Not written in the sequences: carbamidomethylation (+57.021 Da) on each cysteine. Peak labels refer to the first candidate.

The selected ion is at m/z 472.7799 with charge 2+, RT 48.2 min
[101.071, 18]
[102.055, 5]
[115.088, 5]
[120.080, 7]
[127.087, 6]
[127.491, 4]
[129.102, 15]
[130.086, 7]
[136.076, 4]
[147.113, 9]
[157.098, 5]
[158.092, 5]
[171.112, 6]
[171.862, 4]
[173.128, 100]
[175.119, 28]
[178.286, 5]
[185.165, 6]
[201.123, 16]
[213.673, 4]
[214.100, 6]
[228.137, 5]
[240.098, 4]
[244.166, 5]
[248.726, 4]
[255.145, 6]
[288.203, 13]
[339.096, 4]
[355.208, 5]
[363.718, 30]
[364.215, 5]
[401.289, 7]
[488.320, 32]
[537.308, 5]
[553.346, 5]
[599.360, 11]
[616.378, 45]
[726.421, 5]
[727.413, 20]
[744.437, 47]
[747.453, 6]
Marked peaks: y1 +R (175.12), y2 +L (288.20), y3 +L (401.29), y4 +S (488.32), y5 +Q (616.38), y6 +Q (744.44), b2 +SL (201.12), y1-NH3 (158.09), y6-H2O (726.42), y6-NH3 (727.41), y6-H2O++ (363.72), a2 (173.13), imm Q (101.07)
Possible sequences:
1) SLQQSLLR	high
Mods: none | Theoretical neutral mass: 943.5451 Da | Explained intensity: 69% | Bonds covered: 6 of 7 | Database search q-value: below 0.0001 | Measured neutral mass: 943.545 Da

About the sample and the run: Sample source (organism): Homo sapiens. The study asks how the spirocyclic dimer SpiD3 kills chronic lymphocytic leukemia cells. For this dataset, a CLL cell line was incubated with an alkyne-tagged analog of the compound, and lysates were click-labelled with biotin azide. Bound proteins were enriched on streptavidin and identified by LC-MS/MS to map covalent protein targets. Experimental condition: strain: OSU-CLL; material: cells; treatment: alkyne-tagged analog 19; time: 2 h; extract: click-chemistry biotin azide streptavidin pull-down, tryptic digest. Proteins were proteolysed with trypsin. Fragment spectra were generated by HCD and measured on Orbitrap Fusion Lumos.